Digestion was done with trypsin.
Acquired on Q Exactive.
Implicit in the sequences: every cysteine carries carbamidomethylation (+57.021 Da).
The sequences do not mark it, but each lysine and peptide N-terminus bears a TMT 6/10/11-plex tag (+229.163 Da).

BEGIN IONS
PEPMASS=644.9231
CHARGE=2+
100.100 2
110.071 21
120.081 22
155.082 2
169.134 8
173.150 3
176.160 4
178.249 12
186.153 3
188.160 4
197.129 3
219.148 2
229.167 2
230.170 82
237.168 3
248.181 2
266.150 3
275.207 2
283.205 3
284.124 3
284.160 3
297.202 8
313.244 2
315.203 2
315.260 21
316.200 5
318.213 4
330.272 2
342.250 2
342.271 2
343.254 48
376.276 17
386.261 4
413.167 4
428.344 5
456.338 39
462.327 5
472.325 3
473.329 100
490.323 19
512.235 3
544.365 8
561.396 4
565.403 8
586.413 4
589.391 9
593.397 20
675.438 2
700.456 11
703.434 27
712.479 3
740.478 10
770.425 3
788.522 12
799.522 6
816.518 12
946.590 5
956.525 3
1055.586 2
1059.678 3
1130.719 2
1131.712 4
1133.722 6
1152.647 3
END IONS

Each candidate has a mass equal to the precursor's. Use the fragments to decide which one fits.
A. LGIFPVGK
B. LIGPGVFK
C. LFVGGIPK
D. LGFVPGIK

C
Matched b and y ion counts: 3 for A, 4 for B, 11 for C and 3 for D.

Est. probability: 0.99
Annotated peaks: [(120.081, "imm(F)"), (230.170, "tag ion"), (315.260, "a1"), (343.254, "b1"), (376.276, "y1"), (462.327, "a2"), (473.329, "y2"), (490.323, "b2"), (561.396, "a3"), (586.413, "y3"), (589.391, "b3"), (675.438, "a5"), (700.456, "y5"), (703.434, "b5"), (788.522, "a6"), (799.522, "y6"), (816.518, "b6"), (946.590, "y7")]